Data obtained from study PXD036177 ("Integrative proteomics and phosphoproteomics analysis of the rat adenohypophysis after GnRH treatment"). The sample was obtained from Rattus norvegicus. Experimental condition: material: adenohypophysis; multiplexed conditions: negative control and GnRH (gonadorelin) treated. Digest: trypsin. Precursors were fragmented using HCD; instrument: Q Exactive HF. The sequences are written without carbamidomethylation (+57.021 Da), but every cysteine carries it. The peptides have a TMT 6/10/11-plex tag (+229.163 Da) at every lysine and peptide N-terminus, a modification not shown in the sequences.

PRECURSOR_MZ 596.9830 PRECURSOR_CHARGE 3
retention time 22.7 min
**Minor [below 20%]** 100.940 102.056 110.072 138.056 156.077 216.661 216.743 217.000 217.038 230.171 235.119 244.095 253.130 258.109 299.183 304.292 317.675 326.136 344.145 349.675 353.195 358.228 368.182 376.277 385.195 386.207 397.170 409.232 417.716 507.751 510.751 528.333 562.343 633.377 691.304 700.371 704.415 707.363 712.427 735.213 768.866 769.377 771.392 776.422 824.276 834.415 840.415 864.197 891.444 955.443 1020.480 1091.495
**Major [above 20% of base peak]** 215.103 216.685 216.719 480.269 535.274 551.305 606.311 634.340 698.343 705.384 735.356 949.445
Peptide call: QPMNAADGAAAGEK
Reliability: high
PTMs: only the fixed ones
Chemical formula: C69[13C]8H127N19[15N]2O25S
Explained intensity: 13%
Cleavages seen: 7 of 13
Organism: Rattus norvegicus
Residues whose order the peaks leave open: P2-N4, A6-A9, G12-E13
Annotated peaks: immonium E (102.056), y3 (562.343), tag ion (230.171), y1 (376.277), y4 (633.377), y13-H2O(2+) (707.363), b5 (771.392), y5 (704.415), b4 (700.371), b1 (358.228)